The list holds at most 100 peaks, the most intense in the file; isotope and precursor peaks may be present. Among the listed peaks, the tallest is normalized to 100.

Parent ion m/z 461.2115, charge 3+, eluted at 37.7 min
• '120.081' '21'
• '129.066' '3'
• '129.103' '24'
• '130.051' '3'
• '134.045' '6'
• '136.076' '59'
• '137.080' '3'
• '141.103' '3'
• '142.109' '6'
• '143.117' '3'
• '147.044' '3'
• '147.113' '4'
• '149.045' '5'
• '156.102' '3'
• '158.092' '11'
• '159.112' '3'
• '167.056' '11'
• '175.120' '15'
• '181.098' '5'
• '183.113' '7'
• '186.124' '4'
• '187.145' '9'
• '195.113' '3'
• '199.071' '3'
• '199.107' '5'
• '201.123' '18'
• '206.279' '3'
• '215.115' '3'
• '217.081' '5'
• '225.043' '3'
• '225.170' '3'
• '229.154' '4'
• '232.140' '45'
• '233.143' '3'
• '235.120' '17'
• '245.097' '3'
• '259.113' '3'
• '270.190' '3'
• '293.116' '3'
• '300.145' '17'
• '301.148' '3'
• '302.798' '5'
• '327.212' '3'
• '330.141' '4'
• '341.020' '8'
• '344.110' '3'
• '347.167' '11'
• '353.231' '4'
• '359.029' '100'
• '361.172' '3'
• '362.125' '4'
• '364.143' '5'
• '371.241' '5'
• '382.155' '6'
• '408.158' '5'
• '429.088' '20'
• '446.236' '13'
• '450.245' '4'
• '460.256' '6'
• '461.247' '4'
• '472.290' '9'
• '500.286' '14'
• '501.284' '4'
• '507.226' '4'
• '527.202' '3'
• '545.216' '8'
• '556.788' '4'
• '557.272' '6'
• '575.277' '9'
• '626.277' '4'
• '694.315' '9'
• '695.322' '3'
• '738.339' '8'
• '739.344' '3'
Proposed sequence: HPM[Oxidation]YVYEVDGR
Reliability: firm, 99%
Other possibilities: none found
Modified residues: oxidation on M3 | Monoisotopic mass: 1380.6132 Da | Matched intensity: 37% | Measured neutral mass: 1380.613 Da | Residues whose order the peaks leave open: H1-P2
Ions assigned: 136.076 imm Y, 137.080 imm Y 13C, 158.092 y1-17, 175.120 y1, 215.115 y2-17, 232.140 y2, 233.143 y2 13C, 235.120 b2, 330.141 y3-17, 347.167 y3, 364.143 b3-18, 382.155 b3, 408.158 internal PM[Oxidation]Y, 446.236 y4, 507.226 internal PM[Oxidation]YV, 527.202 b4-18, 545.216 b4, 557.272 y5-18, 575.277 y5, 626.277 b5-18, 738.339 y6, 739.344 y6 13C

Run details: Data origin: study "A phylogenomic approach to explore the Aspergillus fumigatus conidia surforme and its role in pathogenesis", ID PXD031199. Trypsin shaving of the conidial surface of four Aspergillus species (A. fumigatus, A. fischeri, A. oerlinghausenensis, A. lentulus) in resting and swollen (4 h germinated) conidia. The aim is to find surface proteins unique to A. fumigatus. Three biological replicates per species. The sample: material: conidial surface peptides (trypsin shaving); medium: potato dextrose agar. Protease: trypsin. Instrument for these spectra: Q Exactive HF.